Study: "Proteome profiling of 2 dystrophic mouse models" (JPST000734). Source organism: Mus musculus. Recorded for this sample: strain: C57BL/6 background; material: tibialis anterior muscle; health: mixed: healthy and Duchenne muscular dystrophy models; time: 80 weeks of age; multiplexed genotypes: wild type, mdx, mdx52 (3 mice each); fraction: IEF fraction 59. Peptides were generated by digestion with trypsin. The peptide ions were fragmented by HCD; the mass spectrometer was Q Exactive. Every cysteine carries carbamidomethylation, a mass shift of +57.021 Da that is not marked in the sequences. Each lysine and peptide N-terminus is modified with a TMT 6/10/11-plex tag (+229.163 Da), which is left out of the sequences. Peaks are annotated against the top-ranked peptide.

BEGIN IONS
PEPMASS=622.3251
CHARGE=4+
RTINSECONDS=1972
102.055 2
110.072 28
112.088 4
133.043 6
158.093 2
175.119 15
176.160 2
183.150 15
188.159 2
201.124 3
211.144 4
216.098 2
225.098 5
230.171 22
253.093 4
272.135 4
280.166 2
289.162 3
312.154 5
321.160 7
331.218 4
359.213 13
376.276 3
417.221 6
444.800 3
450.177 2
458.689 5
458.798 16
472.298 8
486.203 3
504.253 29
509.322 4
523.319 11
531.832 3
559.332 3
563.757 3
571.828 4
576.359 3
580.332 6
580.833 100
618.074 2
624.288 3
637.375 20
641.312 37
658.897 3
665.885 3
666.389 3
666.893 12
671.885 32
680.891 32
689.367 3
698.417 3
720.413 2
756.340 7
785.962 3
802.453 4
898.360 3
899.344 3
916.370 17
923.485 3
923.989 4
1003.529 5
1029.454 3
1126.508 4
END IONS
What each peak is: 580.833 [b6++]; 641.312 [y5]; 680.891 [b8++]; 671.885 [b8-H2O++]; 504.253 [y4]; 110.072 [H immonium]; 230.171 [whole tag]; 637.375 [b7++]; 916.370 [y7]; 458.798 [b4++]; 183.150 [internal PI-CO]; 175.119 [y1]; 359.213 [b1]; 523.319 [b5++]; 472.298 [b2]; 321.160 [y5++]; 756.340 [y6]; 417.221 [y3]; 133.043 [C(cam) immonium]; 458.689 [y7++]; 312.154 [y5-H2O++]; 225.098 [internal HS]; 211.144 [internal PI]; 272.135 [y2-NH3]; 571.828 [b6-H2O++]; 331.218 [a1]; 112.088 [R-NH3 immonium]; 1126.508 [y9]; 253.093 [internal DH]; 923.989 [b12++ 13C]; 624.288 [y5-NH3]; 289.162 [y2]; 201.124 [internal LS]; 689.367 [internal SKED]; 899.344 [y7-NH3]; 563.757 [y9++]; 898.360 [y7-H2O]; 785.962 [b10++]; 559.332 [b3]; 1029.454 [y8]; 923.485 [b12++]; 486.203 [internal PICD]; 158.093 [y1-NH3]; 450.177 [y7-NH3++]; 216.098 [internal SQ]; 102.055 [E immonium]; 720.413 [b9-H2O++]; 618.074 [precursor-NH3++++]
Candidates: {"ELSKEDLSPICDHSQNR": "almost certain, 99%"}
Modifications: only the fixed ones
Monoisotopic mass: 2485.2637 Da
Precursor error: +3.1 ppm
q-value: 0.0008
Precursor neutral mass: 2485.271 Da